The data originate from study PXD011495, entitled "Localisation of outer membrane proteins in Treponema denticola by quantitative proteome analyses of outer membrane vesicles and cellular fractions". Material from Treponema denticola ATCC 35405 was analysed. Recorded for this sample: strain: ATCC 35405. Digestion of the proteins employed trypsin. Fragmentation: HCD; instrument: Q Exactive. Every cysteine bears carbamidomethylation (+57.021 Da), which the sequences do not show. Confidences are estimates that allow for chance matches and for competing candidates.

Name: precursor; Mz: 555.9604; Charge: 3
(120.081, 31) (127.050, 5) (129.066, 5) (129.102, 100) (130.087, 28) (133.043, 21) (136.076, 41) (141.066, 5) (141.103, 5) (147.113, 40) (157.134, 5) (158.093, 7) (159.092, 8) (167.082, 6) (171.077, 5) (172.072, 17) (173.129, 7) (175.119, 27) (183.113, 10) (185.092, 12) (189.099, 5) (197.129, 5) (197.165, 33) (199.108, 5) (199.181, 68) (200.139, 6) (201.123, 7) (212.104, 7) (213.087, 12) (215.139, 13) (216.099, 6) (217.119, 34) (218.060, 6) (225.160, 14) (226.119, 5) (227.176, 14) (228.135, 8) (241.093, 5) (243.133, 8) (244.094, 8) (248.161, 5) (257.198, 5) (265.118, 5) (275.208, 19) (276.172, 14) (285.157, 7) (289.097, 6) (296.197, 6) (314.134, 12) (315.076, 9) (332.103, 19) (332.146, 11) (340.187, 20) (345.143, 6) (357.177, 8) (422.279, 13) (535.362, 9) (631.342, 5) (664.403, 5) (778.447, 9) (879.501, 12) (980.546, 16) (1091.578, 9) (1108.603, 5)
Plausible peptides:
  IINGCQTTNELFKK: very strong, 99%
Modified residues: only the fixed ones; Error: +2.3 ppm; Share of listed intensity explained: 50%; Source protein: Abortive phage infection protein C-terminal domain-containing protein (TDE_0910, Q73P89); Location: 322-335; Species: Treponema denticola
Ions assigned:
120.081  F immonium
129.102  y(1)-H2O
130.087  y(1)-NH3
133.043  C(cam) immonium
147.113  y(1)
199.181  a(2)
227.176  b(2)
257.198  y(2)-H2O
275.208  y(2)
285.157  internal ING
332.103  internal NGC
345.143  internal TNE
357.177  internal NEL
422.279  y(3)
535.362  y(4)
664.403  y(5)
778.447  y(6)
879.501  y(7)
980.546  y(8)
1091.578  y(9)-NH3
1108.603  y(9)